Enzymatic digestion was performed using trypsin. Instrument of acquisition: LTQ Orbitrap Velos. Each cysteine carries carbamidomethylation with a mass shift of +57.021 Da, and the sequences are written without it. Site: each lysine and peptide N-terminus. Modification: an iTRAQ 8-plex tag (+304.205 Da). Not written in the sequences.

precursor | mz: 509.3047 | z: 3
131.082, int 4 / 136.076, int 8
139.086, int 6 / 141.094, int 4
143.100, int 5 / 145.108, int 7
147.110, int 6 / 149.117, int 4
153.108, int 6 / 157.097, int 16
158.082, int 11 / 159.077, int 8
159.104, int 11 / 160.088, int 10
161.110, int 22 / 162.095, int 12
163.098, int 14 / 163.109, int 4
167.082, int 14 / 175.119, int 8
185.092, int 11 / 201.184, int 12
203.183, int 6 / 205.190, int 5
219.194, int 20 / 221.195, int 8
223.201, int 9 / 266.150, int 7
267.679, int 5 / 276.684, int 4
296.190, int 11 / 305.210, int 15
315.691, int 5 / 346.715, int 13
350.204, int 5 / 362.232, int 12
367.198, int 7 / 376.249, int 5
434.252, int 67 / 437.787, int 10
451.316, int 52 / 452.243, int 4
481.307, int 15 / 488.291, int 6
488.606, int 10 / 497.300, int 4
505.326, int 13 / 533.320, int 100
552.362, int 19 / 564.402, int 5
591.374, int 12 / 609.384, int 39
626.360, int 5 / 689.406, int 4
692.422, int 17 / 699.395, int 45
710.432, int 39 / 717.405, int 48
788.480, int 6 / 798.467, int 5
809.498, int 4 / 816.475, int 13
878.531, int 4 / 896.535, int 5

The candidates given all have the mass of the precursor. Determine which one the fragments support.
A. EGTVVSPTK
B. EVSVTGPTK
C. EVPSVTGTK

It is C, EVPSVTGTK.

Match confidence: 99%
Interpreted peaks:
b2: 533.320
b1: 434.252
y1: 451.316
b4: 717.405
b4-H2O: 699.395
y4: 710.432
y3: 609.384
y2: 552.362
y4-H2O: 692.422
internal PS-CO: 157.097
tag ion: 305.210
internal PS-H2O: 167.082
a2: 505.326
b5: 816.475
y4-H2O²⁺: 346.715
y3-H2O: 591.374
y3-H2O²⁺: 296.190
internal PS: 185.092
internal TG: 159.077
a5: 788.480
y7-H2O²⁺: 488.291
y6: 896.535
b5-H2O: 798.467
y2-H2O²⁺: 267.679
a4: 689.406
y6-H2O: 878.531
y5: 809.498
internal TG-CO: 131.082
y2²⁺: 276.684
y7²⁺: 497.300